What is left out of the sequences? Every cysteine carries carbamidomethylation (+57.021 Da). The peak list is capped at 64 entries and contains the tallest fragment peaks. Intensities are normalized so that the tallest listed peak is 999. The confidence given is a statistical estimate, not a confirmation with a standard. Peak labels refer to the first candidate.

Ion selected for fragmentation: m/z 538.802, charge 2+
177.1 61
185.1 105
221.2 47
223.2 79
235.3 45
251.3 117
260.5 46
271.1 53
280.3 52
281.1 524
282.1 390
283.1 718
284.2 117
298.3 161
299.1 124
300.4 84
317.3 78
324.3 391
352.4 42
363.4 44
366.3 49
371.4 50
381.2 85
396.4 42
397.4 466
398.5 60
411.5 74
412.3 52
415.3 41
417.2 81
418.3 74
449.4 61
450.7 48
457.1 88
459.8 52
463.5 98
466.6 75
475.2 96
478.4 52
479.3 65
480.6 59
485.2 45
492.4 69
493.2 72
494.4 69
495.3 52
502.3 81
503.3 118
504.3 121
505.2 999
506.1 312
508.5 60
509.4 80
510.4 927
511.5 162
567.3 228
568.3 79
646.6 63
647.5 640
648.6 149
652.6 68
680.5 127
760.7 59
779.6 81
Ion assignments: 510.4 -> y4 or b5, 397.4 -> y3, 567.3 -> y5 or b6, 680.5 -> b7, 185.1 -> y1, 300.4 -> y2, 398.5 -> y3 iso1
Candidate sequences:
1) VALEPGIPDR(+10.01) (prob. 95%)
Formula: C41[13C]6H79N9[15N]4O15
Theoretical neutral mass: 1075.5901 Da
Intensity explained: 21%
Bond coverage: 3 of 9
Protein: D-xylulose reductase (XYL2, Q07993)
Position in protein: 91-100
Neutral mass: 1075.589 Da

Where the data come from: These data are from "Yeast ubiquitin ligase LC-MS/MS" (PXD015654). Origin (species): Saccharomyces cerevisiae. Sample details: material: cells; medium: synthetic complete medium (SILAC light/heavy); time: early logarithmic phase. For digestion, trypsin was used. Data were collected with CID fragmentation on LTQ Orbitrap Velos. Expect fragment mass errors of up to 0.5 m/z.